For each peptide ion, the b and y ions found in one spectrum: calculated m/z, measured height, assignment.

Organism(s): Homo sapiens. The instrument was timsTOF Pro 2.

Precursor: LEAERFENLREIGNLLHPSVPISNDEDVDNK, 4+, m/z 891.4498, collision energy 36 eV
• 623.283;100.0% y11++
• 949.510;86.4% b16++
• 892.968;75.3% b15++
• 1018.040;75.3% b17++
• 1032.006;71.6% y19++
• 1159.616;66.7% b20++
• 475.251;61.1% y4
• 764.860;37.0% y14++
• 1245.559;36.4% y11
• 948.391;34.6% y8
• 1528.713;34.6% y14
• 719.321;33.3% y6

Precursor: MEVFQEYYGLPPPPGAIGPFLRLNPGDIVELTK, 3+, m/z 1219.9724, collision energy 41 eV
• 1199.678;100.0% y23++
• 1102.625;59.3% y21++
• 927.392;52.8% b7
• 1147.476;51.4% b9
• 702.440;42.1% y6
• 1260.561;42.1% b10
• 1284.731;41.1% y25++
• 1366.263;36.0% y26++
• 1256.220;31.8% y24++
• 1151.152;29.4% y22++
• 635.286;28.0% b5
• 1454.666;27.6% b12
• 1090.455;22.0% b8
• 1357.613;19.6% b11
• 490.287;15.0% y4
• 856.491;4.2% y15++

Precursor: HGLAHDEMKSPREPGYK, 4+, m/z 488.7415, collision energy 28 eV
• 787.375;100.0% y13++
• 593.293;88.2% y5
• 316.151;83.7% b6++
• 596.811;75.3% y10++
• 446.193;70.8% b8++
• 380.672;68.6% b7++
• 308.172;68.0% b3
• 661.332;56.7% y11++
• 718.846;55.6% y12++
• 891.378;42.1% b8
• 464.250;38.2% y4
• 821.891;37.6% b15++
• 379.209;26.4% b4
• 846.447;24.7% y7
• 531.291;23.6% y9++

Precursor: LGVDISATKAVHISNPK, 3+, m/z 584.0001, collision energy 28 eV
• 585.324;100.0% b6
• 583.338;95.6% y11++
• 740.910;88.8% y14++
• 683.396;78.1% y13++
• 626.854;66.9% y12++
• 790.444;53.8% y15++
• 653.380;47.5% b13++
• 385.208;38.7% b4

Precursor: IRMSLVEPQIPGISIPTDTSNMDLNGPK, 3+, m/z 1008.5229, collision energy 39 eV
• 928.957;100.0% y18++
• 717.911;95.8% b13++
• 917.019;84.8% b17++
• 761.427;70.4% b14++
• 584.331;68.3% b10++
• 415.234;55.2% b7++
• 985.499;53.8% y19++
• 829.460;48.3% b7
• 975.456;42.1% y9
• 1054.571;33.8% b9
• 1167.655;13.8% b10
• 1389.631;6.2% y13

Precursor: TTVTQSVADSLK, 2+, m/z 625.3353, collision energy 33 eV
• 302.171;100.0% b3
• 948.500;78.2% y9
• 533.293;74.9% y5
• 347.229;72.6% y3
• 632.361;72.6% y6
• 1047.568;60.9% y10
• 847.452;59.8% y8
• 403.219;52.5% b4
• 462.256;52.5% y4
• 719.393;46.9% y7
• 618.309;40.2% b6
• 717.378;36.9% b7
• 1148.616;29.6% y11

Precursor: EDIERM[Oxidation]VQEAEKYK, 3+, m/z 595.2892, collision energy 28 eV
• 827.909;100.0% y13++
• 509.237;97.3% b8++
• 609.277;94.6% b10++
• 819.377;81.0% b13++
• 713.853;78.2% y11++
• 571.282;75.5% y9++
• 895.452;75.5% y7
• 643.305;71.4% b5
• 310.176;69.4% y2
• 573.758;55.1% b9++
• 649.332;51.7% y10++
• 994.520;49.0% y8
• 770.395;45.6% y12++
• 438.271;44.2% y3
• 567.314;43.5% y4
• 889.408;42.2% b7
• 767.393;28.6% y6
• 638.351;18.4% y5
• 1146.510;6.1% b9